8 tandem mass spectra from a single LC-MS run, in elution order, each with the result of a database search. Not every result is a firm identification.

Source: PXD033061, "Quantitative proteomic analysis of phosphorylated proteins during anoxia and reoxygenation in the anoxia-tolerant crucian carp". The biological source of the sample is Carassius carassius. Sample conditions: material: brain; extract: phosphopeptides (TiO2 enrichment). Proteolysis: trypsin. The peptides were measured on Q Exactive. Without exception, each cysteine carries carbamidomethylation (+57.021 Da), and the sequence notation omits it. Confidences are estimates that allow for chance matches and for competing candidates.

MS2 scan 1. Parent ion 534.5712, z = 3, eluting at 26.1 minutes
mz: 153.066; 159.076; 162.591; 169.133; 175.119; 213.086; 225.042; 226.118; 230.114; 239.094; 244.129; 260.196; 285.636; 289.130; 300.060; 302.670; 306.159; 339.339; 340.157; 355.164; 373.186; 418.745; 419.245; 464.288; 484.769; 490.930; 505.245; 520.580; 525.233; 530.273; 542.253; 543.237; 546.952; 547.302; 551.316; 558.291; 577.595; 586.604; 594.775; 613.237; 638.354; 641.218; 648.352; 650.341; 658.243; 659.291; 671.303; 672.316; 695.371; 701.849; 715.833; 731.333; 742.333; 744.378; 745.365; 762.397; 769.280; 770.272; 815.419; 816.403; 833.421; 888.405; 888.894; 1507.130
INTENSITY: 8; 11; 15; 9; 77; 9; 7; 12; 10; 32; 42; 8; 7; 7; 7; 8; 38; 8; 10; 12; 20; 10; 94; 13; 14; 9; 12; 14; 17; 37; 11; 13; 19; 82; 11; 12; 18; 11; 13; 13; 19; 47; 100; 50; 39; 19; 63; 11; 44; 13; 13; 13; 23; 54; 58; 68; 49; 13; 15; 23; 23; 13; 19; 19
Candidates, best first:
* KDS[+79.9663]TEQANTQLMR [75%]
* KDST[+79.9663]EQANTQLMR [25%]
The peaks do not settle the modification site.
Fragment matches, taking the likeliest candidate:
y1 175.119
y2 306.159
y3 419.245
y4 547.302
y5 648.352
y6 762.397
y7 833.421
b2 244.129
b5 641.218
b6 769.280
y2-17 289.130
y4-17 530.273
y6-18 744.378
y6-17 745.365
y6-17(2+) 373.186
y7-18 815.419
y7-17 816.403
b2-18 226.118
b5-98 543.237
b6-98 671.303
b7-98 742.333
internal TQ 230.114

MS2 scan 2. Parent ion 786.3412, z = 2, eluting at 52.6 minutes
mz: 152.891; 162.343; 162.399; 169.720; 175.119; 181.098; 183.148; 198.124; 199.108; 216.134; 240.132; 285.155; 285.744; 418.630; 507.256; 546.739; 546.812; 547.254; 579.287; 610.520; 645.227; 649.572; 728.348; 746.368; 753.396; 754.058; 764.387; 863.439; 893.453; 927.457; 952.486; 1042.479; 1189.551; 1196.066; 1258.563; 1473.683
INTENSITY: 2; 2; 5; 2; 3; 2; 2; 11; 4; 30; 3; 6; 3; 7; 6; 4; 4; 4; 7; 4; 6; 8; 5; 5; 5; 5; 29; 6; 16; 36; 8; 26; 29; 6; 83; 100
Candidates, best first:
* SKS[+79.9663]FDYGSLSTGSR [99%]
Fragment matches:
y1 175.119
y5 507.256
y8 764.387
y9 927.457
y10 1042.479
y11 1189.551
b2 216.134
b5 645.227
y12-98 1258.563
b2-18 198.124
b2-17 199.108
b3-98 285.155
b5-98 547.254

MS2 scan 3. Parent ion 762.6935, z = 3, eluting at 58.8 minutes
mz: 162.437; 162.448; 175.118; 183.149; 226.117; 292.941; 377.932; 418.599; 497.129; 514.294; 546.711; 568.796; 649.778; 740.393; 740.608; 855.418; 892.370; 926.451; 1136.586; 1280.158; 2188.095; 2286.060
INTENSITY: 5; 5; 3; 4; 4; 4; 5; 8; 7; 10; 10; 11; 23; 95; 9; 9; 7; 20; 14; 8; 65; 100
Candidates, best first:
* DKGS[+79.9663]QEEPKAPIADPEPELR [90%]
Fragment matches:
y1 175.118
y4 514.294
y6 740.393
y7 855.418
y8 926.451
y10 1136.586
y10(2+) 568.796
b2-18 226.117
p 2286.060

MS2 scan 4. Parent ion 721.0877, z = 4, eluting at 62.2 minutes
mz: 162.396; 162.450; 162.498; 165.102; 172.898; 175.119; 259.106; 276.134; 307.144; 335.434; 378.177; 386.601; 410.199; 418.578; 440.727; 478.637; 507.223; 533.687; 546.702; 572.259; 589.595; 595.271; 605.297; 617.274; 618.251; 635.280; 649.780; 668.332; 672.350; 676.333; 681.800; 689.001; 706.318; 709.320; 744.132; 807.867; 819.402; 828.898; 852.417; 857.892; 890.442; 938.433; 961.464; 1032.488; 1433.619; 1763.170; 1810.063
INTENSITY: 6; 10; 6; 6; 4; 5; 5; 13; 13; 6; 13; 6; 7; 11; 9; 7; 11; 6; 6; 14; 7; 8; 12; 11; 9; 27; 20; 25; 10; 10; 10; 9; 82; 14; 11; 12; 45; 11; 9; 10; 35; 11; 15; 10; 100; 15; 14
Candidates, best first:
* NFSVGRQHTS[+79.9663]PAAPTTSTAALAQEACK [60%]
* NFS[+79.9663]VGRQHTSPAAPTTSTAALAQEACK [20%]
* NFSVGRQHT[+79.9663]SPAAPTTSTAALAQEACK [10%]
The peaks do not settle the modification site.
Fragment matches, taking the likeliest candidate:
y2 307.144
y3 378.177
y4 507.223
y5 635.280
y6 706.318
y7 819.402
y7(2+) 410.199
y8 890.442
y9 961.464
y13(2+) 676.333
b12(2+) 681.800
b13 1433.619
y5-18 617.274
y5-17 618.251
b13-98(2+) 668.332
b15-17(2+) 807.867
b16-18(2+) 857.892

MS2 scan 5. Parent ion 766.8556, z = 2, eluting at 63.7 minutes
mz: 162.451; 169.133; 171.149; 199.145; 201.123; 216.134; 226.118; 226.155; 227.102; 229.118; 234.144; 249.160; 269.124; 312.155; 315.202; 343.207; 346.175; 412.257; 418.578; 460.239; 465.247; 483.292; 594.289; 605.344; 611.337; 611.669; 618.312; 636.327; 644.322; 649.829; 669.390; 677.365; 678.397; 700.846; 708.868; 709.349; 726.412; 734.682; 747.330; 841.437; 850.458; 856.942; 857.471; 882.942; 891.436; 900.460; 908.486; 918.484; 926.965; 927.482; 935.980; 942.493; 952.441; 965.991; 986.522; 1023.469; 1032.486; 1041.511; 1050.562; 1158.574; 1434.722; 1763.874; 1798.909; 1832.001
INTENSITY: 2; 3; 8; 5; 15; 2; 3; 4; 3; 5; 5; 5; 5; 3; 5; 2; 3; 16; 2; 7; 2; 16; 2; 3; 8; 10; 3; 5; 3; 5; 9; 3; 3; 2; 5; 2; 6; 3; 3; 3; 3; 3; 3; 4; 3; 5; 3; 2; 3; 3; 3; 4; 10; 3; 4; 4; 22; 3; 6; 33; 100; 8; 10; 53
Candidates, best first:
* YLS[+79.9663]FTDKDAPPAK [95%]
Fragment matches:
y3 315.202
y4 412.257
y5 483.292
y7 726.412
y8 841.437
y9 942.493
y2-17 201.123
y11-98 1158.574
y12-98(2+) 636.327
b3-98 346.175
b5-98 594.289
b8-98 952.441
b9-98 1023.469
a2 249.160

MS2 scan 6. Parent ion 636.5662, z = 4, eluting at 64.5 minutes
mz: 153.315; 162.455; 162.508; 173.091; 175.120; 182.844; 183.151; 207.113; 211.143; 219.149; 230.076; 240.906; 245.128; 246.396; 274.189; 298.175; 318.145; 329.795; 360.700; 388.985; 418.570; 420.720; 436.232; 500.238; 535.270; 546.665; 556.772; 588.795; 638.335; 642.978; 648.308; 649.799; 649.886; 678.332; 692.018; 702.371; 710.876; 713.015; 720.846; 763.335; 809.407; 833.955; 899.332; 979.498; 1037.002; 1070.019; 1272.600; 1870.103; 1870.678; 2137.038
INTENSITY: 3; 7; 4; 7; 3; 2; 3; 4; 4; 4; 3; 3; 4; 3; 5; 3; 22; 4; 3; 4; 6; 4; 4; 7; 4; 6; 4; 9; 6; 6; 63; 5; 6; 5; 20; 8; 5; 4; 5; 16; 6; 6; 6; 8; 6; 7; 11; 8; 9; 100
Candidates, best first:
* ATYAPLSVM[+15.9949]HSEKLHVDPDNFR [90%]
Fragment matches:
y1 175.120
y3 436.232
y5 648.308
y6 763.335
y8(2+) 500.238
y9(2+) 556.772
y16(3+) 642.978
y18 2137.038
y18(3+) 713.015
b2 173.091
b3-18 318.145
b10-18(2+) 535.270
internal PL 211.143
internal DN 230.076
internal PLS 298.175

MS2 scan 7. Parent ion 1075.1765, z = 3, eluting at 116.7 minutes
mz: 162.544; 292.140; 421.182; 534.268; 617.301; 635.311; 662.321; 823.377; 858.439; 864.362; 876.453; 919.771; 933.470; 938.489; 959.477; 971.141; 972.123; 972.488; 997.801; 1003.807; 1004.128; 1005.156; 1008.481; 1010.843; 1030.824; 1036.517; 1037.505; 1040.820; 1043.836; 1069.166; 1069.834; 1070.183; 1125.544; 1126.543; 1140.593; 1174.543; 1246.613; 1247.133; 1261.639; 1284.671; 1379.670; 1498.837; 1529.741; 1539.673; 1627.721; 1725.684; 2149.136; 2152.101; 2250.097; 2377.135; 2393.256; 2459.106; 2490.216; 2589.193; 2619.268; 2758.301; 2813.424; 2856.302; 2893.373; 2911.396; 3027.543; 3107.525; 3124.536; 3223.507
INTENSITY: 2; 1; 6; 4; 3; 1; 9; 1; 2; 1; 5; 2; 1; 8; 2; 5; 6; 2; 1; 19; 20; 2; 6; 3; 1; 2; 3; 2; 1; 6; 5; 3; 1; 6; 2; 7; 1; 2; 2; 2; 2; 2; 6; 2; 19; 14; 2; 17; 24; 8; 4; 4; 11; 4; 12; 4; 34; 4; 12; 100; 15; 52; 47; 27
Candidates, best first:
* LTPGHELQPLALIDARPCSRAS[+79.9663]SLMS[+79.9663]SR [15%]
* LTPGHELQPLALIDARPCSRAS[+79.9663]SLMSS[+79.9663]R [10%]
* LTPGHELQPLALIDARPCS[+79.9663]RASSLMS[+79.9663]SR [10%]
* LTPGHELQPLALIDARPCS[+79.9663]RASSLMSS[+79.9663]R [10%]
The peaks do not settle the modification site.
Fragment matches, taking the likeliest candidate:
y14 1725.684
y22 2589.193
b6 635.311
b8 876.453
y6-98 662.321
y14-98 1627.721
y20-98(2+) 1125.544
y26-98 2911.396
b6-18 617.301
b8-18 858.439
b11-17 1140.593
p-18(3+) 1069.166
p 3223.507
internal PGH 292.140
internal PGHE 421.182
internal PGHEL 534.268

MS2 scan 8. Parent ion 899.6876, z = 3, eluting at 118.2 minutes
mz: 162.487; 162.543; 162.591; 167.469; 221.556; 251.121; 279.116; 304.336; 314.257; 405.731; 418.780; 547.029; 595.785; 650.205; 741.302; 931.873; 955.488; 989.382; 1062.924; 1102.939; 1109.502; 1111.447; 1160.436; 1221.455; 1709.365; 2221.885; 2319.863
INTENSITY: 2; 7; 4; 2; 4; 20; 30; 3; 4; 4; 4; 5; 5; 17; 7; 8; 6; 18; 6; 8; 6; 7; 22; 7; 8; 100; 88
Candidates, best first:
* MFVPFDS[+79.9663]DEEDDSRWEEEQAR [85%]
Fragment matches:
y9(2+) 595.785
y18 2319.863
y18(2+) 1160.436
b2 279.116
y15-98(2+) 931.873
y16-98(2+) 989.382
y17-98(2+) 1062.924
y18-98 2221.885
y18-98(2+) 1111.447
a2 251.121